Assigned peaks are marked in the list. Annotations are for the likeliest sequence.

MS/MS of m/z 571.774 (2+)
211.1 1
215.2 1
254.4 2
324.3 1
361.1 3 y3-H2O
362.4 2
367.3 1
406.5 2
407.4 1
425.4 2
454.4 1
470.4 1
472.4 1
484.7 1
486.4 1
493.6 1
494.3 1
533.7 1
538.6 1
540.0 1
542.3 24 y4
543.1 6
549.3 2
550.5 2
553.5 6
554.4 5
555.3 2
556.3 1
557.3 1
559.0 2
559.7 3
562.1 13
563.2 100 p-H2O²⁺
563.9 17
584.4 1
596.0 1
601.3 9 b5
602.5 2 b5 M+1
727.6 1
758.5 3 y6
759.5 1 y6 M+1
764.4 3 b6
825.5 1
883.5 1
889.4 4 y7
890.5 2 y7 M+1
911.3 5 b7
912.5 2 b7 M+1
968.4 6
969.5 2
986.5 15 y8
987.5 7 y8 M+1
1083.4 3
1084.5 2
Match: RPMSEYFGR
Confidence: 0.99
Calculated mass: 1141.5339 Da; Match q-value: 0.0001; Measured neutral mass: 1141.533 Da; Residues whose order the peaks leave open: S4-E5, G8-R9

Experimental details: The study covers Bathymodiolus thermophilus and Bathymodiolus azoricus. The enzyme used for digestion was trypsin. The fragment scans are low resolution (about ±0.5 m/z).